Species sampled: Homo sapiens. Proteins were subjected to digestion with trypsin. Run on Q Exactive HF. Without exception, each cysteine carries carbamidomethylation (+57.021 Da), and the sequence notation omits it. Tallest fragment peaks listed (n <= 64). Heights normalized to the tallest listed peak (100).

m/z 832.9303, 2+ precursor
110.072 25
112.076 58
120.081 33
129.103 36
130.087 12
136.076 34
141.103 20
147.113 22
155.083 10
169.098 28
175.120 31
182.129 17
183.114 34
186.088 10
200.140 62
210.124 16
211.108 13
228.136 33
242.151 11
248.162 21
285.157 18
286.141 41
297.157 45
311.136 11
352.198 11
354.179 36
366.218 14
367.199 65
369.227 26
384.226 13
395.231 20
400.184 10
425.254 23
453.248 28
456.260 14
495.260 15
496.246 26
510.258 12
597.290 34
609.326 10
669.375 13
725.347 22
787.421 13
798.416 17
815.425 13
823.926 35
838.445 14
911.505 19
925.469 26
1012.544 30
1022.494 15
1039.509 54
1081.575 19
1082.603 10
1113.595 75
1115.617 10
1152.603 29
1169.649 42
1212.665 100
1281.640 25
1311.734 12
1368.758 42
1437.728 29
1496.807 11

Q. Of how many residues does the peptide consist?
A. Peptide length = 14 residues.

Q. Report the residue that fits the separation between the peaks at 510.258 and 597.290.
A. A gap of 87.032 fits serine (S), residue mass 87.032.

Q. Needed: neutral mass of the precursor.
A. By the relation M = (m/z − 1.00728) × 2, M is 1663.846 Da.

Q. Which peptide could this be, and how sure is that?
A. QVK(+27.99)EINSLQSDFTK
Chance of being right: 90%

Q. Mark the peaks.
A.
m/z 120.081: imm(F)
m/z 129.103: y1-H2O
m/z 130.087: y1-NH3
m/z 147.113: y1
m/z 200.140: a2
m/z 210.124: b2-H2O
m/z 211.108: b2-NH3
m/z 228.136: b2
m/z 242.151: internal-LQ
m/z 248.162: y2
m/z 286.141: internal-K(+27.99)E
m/z 366.218: b3-H2O
m/z 367.199: b3-NH3
m/z 384.226: b3
m/z 395.231: y3
m/z 495.260: b4-H2O
m/z 496.246: b4-NH3
m/z 510.258: y4
m/z 597.290: y5
m/z 609.326: b5-NH3
m/z 725.347: y6
m/z 823.926: p-H2O++
m/z 925.469: y8
m/z 1039.509: y9
m/z 1152.603: y10
m/z 1281.640: y11
m/z 1437.728: y12

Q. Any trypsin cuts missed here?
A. None.

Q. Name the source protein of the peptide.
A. Laminin subunit alpha-3 (LAMA3, Q16787), residues 2069 to 2082.

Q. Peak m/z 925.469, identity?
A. For m/z 925.469, the assignment is y8: the last 8 residues (SLQSDFTK), charge 1+.